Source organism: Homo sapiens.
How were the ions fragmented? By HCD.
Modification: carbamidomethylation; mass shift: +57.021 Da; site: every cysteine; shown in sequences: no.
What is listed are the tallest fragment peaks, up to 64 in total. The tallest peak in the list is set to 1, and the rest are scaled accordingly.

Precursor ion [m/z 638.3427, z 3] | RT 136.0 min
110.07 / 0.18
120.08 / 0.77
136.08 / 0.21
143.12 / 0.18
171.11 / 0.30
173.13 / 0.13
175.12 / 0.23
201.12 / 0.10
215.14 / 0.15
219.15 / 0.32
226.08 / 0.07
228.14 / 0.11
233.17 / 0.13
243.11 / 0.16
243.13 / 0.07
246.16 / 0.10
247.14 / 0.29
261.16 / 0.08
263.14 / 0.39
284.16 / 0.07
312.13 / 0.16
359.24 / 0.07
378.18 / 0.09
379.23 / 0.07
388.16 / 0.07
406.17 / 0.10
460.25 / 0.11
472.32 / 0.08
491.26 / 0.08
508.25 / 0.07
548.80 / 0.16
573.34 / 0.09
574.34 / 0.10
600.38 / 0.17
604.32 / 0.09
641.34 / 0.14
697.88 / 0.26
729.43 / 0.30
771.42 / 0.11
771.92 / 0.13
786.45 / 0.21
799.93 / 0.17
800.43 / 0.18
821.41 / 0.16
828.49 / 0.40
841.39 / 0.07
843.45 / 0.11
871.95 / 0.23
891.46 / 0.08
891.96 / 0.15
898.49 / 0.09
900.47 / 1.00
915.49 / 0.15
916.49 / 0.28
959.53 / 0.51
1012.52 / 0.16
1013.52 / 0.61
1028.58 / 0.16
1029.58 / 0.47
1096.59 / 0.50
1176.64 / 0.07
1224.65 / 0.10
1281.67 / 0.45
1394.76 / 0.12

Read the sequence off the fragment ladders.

For precursor m/z 638.3427 and charge 3+: neutral mass 1912.006 Da.

y series, read from the C-terminus, beginning at water plus a proton (19.018):
y1 175.12: +156.10 = R
y2 246.16: +71.04 = A
y3 359.24: +113.08 = L/I
y4 472.32: +113.08 = L/I
y5 600.38: +128.06 = Q
y6 729.43: +129.05 = E
y7 828.49: +99.06 = V
y8 959.53: +131.04 = M
y9 1096.59: +137.06 = H
y10 1224.65: +128.06 = Q
y11 1281.67: +57.02 = G
y12 1394.76: +113.09 = L/I
From the last y ion to the whole peptide (MH+): 518.25 = a gap of unknown composition

Take a proton (1.007) as the start and read the b series from the N-terminus:
b2 171.11: +170.10 = possibly A + V, or G + L/I
b3 228.14: +57.03 = G

The complement of y 1394.76 lies 291.12 from b 228.14: possibly Q + Y

Putting the steps together: <gap 170.10>G<gap 291.12>LGQHMVEQLLAR. This is not a full sequence. L = Leu or Ile.

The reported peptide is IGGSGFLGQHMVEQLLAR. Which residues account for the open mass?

170.10: IG, 170.106 by calculation
291.12: SGF, 291.122 by calculation
Calculated mass 1911.999 Da; observed 1912.006 Da.

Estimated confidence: 99%
Peaks accounted for:
110.07,Imm-H
120.08,Imm-F
143.12,a2
171.11,b2
175.12,y1
228.14,b3
233.17,int(FL-CO)
246.16,y2
261.16,int(FL)
359.24,y3
472.32,y4
548.80,y9++
600.38,y5
604.32,y10-NH3++
641.34,y11++
697.88,y12++
729.43,y6
771.42,y13++
771.92,y13++ 13C
799.93,y14++
800.43,y14++ 13C
828.49,y7
843.45,y15++
871.95,y16++
891.46,y17-H2O++
891.96,y17-NH3++
900.47,y17++
959.53,y8
1096.59,y9
1224.65,y10
1281.67,y11
1394.76,y12
Likely also present: VFLENVIRDAV (2+), giving b2 247.14, y4 460.25, y5 573.34, y7 786.45, y8 915.49, y9 1028.58